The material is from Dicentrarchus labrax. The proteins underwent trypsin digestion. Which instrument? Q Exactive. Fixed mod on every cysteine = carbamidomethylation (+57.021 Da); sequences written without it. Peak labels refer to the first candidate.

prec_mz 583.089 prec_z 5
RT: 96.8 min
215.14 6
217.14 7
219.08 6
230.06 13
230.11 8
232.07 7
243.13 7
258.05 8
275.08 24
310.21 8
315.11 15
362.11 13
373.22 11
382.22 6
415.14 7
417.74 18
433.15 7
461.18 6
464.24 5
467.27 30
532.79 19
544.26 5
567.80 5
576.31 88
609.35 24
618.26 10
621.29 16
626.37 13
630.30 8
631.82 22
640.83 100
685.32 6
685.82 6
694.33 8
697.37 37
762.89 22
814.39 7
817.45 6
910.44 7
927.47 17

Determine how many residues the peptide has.
It contains 26 residues.

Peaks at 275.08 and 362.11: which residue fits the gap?
The distance between the peaks is 87.03, which fits the residue mass of serine (S), 87.03.

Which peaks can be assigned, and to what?
373.22	y3 +PTR
626.37	y5 +PR
382.22	y6²⁺ +H
417.74	y7²⁺ +A
467.27	y8²⁺ +V
532.79	y9²⁺ +M
576.31	y10²⁺ +S
640.83	y11²⁺ +E
697.37	y12²⁺ +L
762.89	y13²⁺ +M
275.08	b2 +CN
362.11	b3 +S
433.15	b4 +A
618.26	b6 +GK
814.39	b8 +PV
927.47	b9 +I
464.24	b9²⁺
544.26	b10²⁺ +C
630.30	b12²⁺ +AT
694.33	b13²⁺ +Q
609.35	y5-NH3
817.45	y7-NH3
567.80	y10-NH3²⁺
631.82	y11-H2O²⁺
258.05	b2-NH3
415.14	b4-H2O
910.44	b9-NH3
621.29	b12-H2O²⁺
685.32	b13-H2O²⁺
685.82	b13-NH3²⁺
215.14	internal LE-CO
219.08	internal SM
230.11	internal TQ
232.07	internal CA
243.13	internal LE
310.21	internal PVI
461.18	internal CATQ

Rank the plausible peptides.
CNSAGKPVICATQMLESMVAHPRPTR
Confidence in the match: almost certain

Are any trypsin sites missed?
No missed sites.

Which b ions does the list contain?
b2, b3, b4, b6, b8, b9, b10, b12 and b13.

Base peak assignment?
The ion y11²⁺ accounts for m/z 640.83: the last 11 residues (ESMVAHPRPTR), charge 2+.